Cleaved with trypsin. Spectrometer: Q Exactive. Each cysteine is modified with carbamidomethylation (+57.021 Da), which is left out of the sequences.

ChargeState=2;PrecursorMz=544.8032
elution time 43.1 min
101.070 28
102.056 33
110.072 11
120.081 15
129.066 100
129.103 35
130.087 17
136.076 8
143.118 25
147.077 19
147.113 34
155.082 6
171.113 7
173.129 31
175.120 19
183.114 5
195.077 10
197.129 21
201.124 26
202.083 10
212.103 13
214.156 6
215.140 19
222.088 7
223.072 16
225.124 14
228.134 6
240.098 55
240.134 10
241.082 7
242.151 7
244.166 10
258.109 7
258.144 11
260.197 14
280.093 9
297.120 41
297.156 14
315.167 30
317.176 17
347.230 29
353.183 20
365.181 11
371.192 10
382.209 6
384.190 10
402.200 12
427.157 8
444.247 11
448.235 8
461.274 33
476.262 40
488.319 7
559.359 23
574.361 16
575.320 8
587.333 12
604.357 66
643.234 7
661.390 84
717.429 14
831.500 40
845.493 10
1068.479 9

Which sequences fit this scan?
EQGLSLNSLK
Est. probability: 0.99
Next best: none

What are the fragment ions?
147.113: y1, 260.197: y2, 347.230: y3, 461.274: y4, 574.361: y5, 661.390: y6, 831.500: y8, 258.109: b2, 129.103: y1-H2O, 130.087: y1-NH3, 444.247: y4-NH3, 240.098: b2-H2O, 241.082: b2-NH3, 297.120: b3-H2O, 102.056: a1, 240.134: internal-GLS-H2O, 258.144: internal-GLS, 297.156: internal-SLN-H2O, 315.167: internal-SLN, 402.200: internal-SLNS, 101.070: imm Q

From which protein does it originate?
PSP1 C-terminal domain protein (TPHV1_80048, A0A0B7H230, Treponema phagedenis), residues 218 to 227 (not unique: other genes encoding it, 1).

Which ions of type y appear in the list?
y1, y2, y3, y4, y5, y6 and y8.